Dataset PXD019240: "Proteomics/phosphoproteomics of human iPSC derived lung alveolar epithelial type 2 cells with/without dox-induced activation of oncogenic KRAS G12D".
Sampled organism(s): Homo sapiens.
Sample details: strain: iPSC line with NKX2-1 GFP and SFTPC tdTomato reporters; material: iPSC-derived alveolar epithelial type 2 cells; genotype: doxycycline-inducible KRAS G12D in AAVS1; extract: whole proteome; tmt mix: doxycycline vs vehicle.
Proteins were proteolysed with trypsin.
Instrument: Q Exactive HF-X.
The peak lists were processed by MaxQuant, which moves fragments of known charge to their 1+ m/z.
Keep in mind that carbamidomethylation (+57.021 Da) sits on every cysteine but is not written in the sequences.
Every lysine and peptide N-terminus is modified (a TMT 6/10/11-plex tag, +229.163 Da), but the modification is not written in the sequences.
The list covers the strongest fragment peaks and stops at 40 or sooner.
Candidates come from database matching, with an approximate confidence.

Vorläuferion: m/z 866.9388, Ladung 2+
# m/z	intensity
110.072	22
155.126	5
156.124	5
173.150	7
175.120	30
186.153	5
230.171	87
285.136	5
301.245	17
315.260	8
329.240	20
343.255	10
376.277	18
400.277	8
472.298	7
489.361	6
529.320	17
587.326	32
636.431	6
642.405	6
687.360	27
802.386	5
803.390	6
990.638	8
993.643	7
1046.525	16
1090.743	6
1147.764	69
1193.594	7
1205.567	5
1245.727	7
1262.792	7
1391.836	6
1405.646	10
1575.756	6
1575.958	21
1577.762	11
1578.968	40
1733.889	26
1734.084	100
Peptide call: VAELSSDDFHLDR (secure, 99%)
Mods: only the fixed ones
Calculated monoisotopic mass: 1731.8631 Da
Intensity explained: 37%
Cleavages seen: 8 of 12
Observed mass: 1731.863 Da
Fragment annotation: y1 = 175.120, y5 = 687.360, y6 = 802.386, b1 = 329.240, b2 = 400.277, b3 = 529.320, b4 = 642.405, b8 = 1046.525, b9 = 1193.594, a1 = 301.245, imm. H = 110.072, cleaved tag = 230.171